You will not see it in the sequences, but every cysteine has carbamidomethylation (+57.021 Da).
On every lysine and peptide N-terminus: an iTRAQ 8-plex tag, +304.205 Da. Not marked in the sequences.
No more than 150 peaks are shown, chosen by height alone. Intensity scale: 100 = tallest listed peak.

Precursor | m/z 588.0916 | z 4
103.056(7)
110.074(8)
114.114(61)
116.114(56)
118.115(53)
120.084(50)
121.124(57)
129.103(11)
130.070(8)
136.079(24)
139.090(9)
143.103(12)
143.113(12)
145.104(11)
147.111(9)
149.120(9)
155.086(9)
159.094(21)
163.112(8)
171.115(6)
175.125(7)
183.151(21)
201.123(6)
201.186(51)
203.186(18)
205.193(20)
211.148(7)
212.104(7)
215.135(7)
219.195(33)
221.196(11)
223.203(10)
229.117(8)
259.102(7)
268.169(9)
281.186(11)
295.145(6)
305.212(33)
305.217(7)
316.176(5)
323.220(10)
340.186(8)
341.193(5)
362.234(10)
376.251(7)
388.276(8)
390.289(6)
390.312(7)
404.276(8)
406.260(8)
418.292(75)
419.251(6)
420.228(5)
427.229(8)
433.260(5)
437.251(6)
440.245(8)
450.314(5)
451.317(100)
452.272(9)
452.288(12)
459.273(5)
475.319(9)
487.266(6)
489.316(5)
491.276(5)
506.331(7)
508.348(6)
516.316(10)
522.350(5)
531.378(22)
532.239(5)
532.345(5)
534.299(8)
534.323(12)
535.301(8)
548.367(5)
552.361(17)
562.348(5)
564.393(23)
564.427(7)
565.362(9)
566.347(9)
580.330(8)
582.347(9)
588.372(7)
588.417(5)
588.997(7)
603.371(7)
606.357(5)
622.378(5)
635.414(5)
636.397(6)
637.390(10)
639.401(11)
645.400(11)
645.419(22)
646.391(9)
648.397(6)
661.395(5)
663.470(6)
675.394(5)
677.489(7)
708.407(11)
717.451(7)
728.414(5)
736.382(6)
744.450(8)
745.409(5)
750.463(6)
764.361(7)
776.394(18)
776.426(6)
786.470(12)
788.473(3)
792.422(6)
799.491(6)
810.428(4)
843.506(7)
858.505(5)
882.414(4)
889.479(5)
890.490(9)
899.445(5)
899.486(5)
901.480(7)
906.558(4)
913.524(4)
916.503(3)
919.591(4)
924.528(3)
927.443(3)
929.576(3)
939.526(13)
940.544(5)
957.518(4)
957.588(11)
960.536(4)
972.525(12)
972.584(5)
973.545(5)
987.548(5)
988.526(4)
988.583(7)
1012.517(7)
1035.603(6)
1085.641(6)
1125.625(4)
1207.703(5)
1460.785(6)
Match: ILNPGGTPLGPLEFSTK [near certain, 99%]
Modified residues: only the fixed ones; Calculated monoisotopic mass: 2348.3565 Da; Precursor mass error: -8.2 ppm; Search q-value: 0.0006; Protein match: non-specific serine/threonine protein kinase (VRK2, A0ABI7VQX4); Protein's organism: Felis catus; Observed mass: 2348.337 Da
Fragment matches:
114.114  reporter ion
116.114  reporter ion
118.115  reporter ion
268.169  y2-NH3^2
305.212  intact tag
340.186  int. PLE
418.292  b1
451.317  y1
531.378  b2
552.361  y2
622.378  y3-NH3
639.401  y3
645.419  b3
786.470  y4
799.491  b5
901.480  y15-NH3^2
940.544  b7-NH3
957.518  y16-H2O^2
1125.625  y7
1207.703  b10-NH3

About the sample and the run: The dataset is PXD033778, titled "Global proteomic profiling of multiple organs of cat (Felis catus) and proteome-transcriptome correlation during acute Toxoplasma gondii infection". Derived from Felis catus. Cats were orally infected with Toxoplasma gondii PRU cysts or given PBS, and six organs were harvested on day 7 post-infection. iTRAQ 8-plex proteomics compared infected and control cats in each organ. Sample details: time: 7 days post-infection. Protease for the digest: trypsin. The instrument was TripleTOF 5600.